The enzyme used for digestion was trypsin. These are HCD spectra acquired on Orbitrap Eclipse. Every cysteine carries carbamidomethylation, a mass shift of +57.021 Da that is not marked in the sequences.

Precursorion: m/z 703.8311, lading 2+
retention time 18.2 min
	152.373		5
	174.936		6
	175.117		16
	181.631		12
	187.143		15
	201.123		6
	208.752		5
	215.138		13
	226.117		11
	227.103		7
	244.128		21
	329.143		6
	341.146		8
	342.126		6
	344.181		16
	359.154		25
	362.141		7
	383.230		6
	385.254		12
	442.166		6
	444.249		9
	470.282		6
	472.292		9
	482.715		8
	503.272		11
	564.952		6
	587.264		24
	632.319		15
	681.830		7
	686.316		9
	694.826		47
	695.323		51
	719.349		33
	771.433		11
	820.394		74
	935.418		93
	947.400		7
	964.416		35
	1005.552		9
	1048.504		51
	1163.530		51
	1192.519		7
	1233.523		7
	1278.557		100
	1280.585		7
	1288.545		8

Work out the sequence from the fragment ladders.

Precursor m/z 703.8311, charge 2+, neutral mass 1405.648 Da.

The y ions, taken from the C-terminus, build up from water plus a proton (19.018):
y1 175.117: +156.099 = R
y3 385.254: +210.137 = maybe L/I + P; order not shown
y5 632.319: +247.065 = maybe C(+57.02) + S; order not shown
y6 719.349: +87.030 = S
y7 820.394: +101.045 = T
y8 935.418: +115.024 = D
y9 1048.504: +113.086 = L/I
y10 1163.530: +115.026 = D
y11 1278.557: +115.027 = D
How far from the last y ion to MH+? 128.10 = K

We read the b series from the N-terminus, starting from a proton (1.007):
b2 244.128: +243.121 = maybe D + K, or G + W, or R + S; order not shown
b3 359.154: +115.026 = D
b5 587.264: +228.110 = maybe D + L/I, or E + V, or M + P; order not shown

That gives KDDLDTS[247.065][210.137]R; these steps do not settle the rest. Mass does not tell L from I, so L stands for either.

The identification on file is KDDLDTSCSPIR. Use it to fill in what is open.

- C(cam)S: calculated 247.063, observed 247.065
- PI: calculated 210.137, observed 210.137
The whole peptide comes to 1405.651 Da, against 1405.648 measured.

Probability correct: 0.99
Assignments: 175.117 is y1, 226.117 is b2-H2O, 227.103 is b2-NH3, 244.128 is b2, 341.146 is b3-H2O, 342.126 is b3-NH3, 359.154 is b3, 385.254 is y3, 587.264 is b5, 632.319 is y5, 694.826 is parent-H2O(2+), 695.323 is parent-NH3(2+), 719.349 is y6, 820.394 is y7, 935.418 is y8, 1048.504 is y9, 1163.530 is y10, 1278.557 is y11